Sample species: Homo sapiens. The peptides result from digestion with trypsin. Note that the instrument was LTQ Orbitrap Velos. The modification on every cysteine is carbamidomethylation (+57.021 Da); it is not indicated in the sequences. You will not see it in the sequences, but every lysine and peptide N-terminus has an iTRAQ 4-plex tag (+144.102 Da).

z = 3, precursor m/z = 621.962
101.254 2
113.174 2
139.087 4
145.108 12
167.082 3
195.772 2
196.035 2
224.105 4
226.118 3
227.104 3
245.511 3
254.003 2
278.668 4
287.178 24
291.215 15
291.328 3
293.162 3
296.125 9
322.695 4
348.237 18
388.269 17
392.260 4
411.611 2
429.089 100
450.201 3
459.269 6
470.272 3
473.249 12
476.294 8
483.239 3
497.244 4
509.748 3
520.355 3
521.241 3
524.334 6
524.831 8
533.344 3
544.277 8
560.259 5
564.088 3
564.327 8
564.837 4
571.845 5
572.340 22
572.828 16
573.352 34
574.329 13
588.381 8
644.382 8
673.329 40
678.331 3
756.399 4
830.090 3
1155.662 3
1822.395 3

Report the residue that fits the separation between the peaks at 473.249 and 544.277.
Peak-to-peak difference 71.028; matches alanine (A), residue mass 71.037.

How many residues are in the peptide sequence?
15 residues long.

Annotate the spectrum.
291.22 -> y1 +K, 348.24 -> y2 +G, 476.29 -> y3 +Q, 573.35 -> y4 +P, 287.18 -> y4(2+), 644.38 -> y5 +A, 322.70 -> y5(2+), 473.25 -> b3 +VND, 544.28 -> b4 +A, 673.33 -> b5 +E, 459.27 -> y3-NH3, 278.67 -> y4-NH3(2+), 756.40 -> y6-NH3, 145.11 -> whole tag

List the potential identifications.
VNDAEPGS(+79.97)PEAPQGK, probability 99%